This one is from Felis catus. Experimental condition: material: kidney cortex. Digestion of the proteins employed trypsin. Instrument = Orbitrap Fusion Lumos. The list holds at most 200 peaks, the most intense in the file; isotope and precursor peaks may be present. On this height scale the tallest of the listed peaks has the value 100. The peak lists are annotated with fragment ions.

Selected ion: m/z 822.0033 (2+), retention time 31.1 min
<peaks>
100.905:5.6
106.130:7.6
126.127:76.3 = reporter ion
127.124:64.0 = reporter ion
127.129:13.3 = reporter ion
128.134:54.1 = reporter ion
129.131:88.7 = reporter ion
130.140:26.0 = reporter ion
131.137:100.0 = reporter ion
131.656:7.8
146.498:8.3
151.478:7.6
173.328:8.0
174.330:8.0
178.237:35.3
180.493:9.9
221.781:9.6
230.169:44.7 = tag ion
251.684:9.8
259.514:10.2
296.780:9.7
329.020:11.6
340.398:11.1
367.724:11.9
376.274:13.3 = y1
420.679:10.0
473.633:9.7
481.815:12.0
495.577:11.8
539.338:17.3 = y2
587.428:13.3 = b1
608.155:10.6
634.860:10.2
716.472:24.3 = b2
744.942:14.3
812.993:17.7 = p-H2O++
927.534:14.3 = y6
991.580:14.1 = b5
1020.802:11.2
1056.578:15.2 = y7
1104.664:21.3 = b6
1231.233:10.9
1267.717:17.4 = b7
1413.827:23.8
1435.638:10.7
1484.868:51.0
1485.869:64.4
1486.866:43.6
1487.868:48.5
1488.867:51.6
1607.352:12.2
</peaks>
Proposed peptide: (tmt)-K(tmt)ETSSLYK(tmt), probability 98%
Calculated monoisotopic mass: 1641.9910 Da; Backbone bonds with an ion: 5 of 7; Taxon: Felis catus; Measured neutral mass: 1641.992 Da